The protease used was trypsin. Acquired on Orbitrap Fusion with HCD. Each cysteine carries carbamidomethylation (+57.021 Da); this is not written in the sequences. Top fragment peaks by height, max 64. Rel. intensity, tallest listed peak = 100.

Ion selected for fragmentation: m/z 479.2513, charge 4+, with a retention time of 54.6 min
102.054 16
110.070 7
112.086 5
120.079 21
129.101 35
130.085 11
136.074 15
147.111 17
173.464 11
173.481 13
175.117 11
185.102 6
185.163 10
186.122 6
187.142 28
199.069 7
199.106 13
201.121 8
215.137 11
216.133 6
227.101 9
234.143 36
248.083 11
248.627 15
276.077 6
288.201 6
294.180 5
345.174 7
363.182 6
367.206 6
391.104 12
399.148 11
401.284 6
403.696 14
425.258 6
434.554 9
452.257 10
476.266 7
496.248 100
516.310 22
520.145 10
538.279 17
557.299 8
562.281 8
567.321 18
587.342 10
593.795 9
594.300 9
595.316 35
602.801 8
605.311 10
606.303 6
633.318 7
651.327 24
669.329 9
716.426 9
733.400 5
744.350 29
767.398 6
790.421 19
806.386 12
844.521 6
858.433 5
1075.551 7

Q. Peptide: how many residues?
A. Residues: 17.

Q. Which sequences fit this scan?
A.
#1 EDLRVPEGDLGKEIESK - 99%

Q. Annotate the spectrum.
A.
  102.05 a1
  112.09 imm. R-17
  129.10 y1-18
  130.09 y1-17
  147.11 y1
  186.12 int. GK
  199.11 int. PE-28
  216.13 y2-18
  227.10 int. PE
  234.14 y2
  248.63 b4-18^2
  345.17 y3-18
  363.18 y3
  367.21 y6^2
  399.15 int. PEGD
  434.55 y12^3
  452.26 y8^2
  476.27 y4
  496.25 b4-18
  538.28 y10^2
  557.30 y15^3
  593.80 y11-18^2
  594.30 y11-18^2 M+1
  595.32 b5-18
  602.80 y11^2
  605.31 y5
  651.33 y12^2
  733.40 y6
  767.40 b14-18^2
  790.42 y7
  1075.55 y10

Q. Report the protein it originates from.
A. non-specific serine/threonine protein kinase (ROHU_027119, A0A498MIC8), residues 1352 to 1368.